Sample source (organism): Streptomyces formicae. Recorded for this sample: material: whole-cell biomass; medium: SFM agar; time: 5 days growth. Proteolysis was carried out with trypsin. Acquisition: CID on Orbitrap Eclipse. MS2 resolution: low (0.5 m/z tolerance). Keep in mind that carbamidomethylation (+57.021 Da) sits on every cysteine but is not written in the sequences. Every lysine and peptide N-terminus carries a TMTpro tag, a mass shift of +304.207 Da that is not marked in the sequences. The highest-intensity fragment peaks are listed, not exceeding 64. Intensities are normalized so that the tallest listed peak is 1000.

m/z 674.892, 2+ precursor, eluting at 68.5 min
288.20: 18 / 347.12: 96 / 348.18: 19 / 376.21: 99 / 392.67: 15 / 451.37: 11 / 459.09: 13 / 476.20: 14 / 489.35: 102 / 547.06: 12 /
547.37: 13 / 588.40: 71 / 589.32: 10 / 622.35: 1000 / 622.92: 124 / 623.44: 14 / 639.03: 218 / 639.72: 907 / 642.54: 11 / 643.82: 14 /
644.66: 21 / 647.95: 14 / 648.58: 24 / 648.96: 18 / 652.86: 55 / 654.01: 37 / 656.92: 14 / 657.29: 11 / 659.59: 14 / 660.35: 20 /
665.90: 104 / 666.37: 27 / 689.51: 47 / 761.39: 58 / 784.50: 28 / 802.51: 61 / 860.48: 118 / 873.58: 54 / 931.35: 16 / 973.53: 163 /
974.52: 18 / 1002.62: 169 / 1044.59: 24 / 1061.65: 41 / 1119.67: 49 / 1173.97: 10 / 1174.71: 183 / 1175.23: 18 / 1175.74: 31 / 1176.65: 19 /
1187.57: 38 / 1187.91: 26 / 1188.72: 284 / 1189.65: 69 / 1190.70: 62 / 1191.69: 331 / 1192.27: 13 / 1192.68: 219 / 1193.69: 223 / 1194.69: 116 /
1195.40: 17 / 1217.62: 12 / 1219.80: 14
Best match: AIVTLAEGDR - high, 99%
Modified residues: only the fixed ones | Molecular formula: C52[13C]7H102N14[15N]2O19 | Theoretical neutral mass: 1347.7683 Da | Intensity explained: 25% | Bonds covered: 8 of 9 | Source protein: Large ribosomal subunit protein uL23 (rplW, A0A291QEF4) | Protein positions: 122-131
Labelled peaks:
288.20: 18 "unassigned" / 347.12: 96 "y3" / 348.18: 19 "unassigned" / 376.21: 99 "b1" / 392.67: 15 "unassigned" / 451.37: 11 "unassigned" / 459.09: 13 "unassigned" / 476.20: 14 "y4" / 489.35: 102 "b2" / 547.06: 12 "unassigned" /
547.37: 13 "unassigned" / 588.40: 71 "b3" / 589.32: 10 "b3 13C" / 622.35: 1000 "unassigned" / 622.92: 124 "unassigned" / 623.44: 14 "unassigned" / 639.03: 218 "unassigned" / 639.72: 907 "unassigned" / 642.54: 11 "unassigned" / 643.82: 14 "unassigned" /
644.66: 21 "unassigned" / 647.95: 14 "unassigned" / 648.58: 24 "unassigned" / 648.96: 18 "unassigned" / 652.86: 55 "unassigned" / 654.01: 37 "unassigned" / 656.92: 14 "unassigned" / 657.29: 11 "unassigned" / 659.59: 14 "unassigned" / 660.35: 20 "y6" /
665.90: 104 "p-18^2" / 666.37: 27 "unassigned" / 689.51: 47 "b4" / 761.39: 58 "y7" / 784.50: 28 "b5-18" / 802.51: 61 "b5" / 860.48: 118 "y8" / 873.58: 54 "b6" / 931.35: 16 "unassigned" / 973.53: 163 "y9" /
974.52: 18 "y9 13C" / 1002.62: 169 "b7" / 1044.59: 24 "unassigned" / 1061.65: 41 "unassigned" / 1119.67: 49 "unassigned" / 1173.97: 10 "unassigned" / 1174.71: 183 "b9" / 1175.23: 18 "unassigned" / 1175.74: 31 "unassigned" / 1176.65: 19 "unassigned" /
1187.57: 38 "unassigned" / 1187.91: 26 "unassigned" / 1188.72: 284 "unassigned" / 1189.65: 69 "unassigned" / 1190.70: 62 "unassigned" / 1191.69: 331 "unassigned" / 1192.27: 13 "unassigned" / 1192.68: 219 "unassigned" / 1193.69: 223 "unassigned" / 1194.69: 116 "unassigned" /
1195.40: 17 "unassigned" / 1217.62: 12 "unassigned" / 1219.80: 14 "unassigned"